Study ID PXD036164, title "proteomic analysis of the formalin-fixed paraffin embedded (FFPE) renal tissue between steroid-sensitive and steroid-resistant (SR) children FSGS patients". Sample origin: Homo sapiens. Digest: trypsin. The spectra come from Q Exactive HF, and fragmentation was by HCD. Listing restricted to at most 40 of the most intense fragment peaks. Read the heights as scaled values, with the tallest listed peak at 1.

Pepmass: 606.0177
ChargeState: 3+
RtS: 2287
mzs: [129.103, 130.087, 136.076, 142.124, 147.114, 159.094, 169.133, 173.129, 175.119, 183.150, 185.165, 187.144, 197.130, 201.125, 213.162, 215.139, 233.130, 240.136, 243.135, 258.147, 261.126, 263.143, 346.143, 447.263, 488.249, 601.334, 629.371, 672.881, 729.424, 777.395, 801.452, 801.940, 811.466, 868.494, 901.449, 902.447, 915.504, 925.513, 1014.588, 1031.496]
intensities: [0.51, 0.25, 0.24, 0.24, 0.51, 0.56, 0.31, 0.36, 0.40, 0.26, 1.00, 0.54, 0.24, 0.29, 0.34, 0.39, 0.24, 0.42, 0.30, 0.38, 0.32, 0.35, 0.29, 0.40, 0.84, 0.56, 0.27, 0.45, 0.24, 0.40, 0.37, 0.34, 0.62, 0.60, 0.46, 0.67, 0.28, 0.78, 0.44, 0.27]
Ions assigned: y1-H2O (129.103), y1-NH3 (130.087), y1 (147.114), imm. W (159.094), y3++ (187.144), b2-H2O (197.130), b2 (215.139), internal GSL-H2O (240.136), internal GSL (258.147), y11++ (629.371), y12++ (672.881), y13++ (729.424), y15++ (801.452)
Proposed peptides:
  LTGSLSGWSSPK[+28.0313]DVILK (confidence 35%)
Measured neutral mass: 1815.031 Da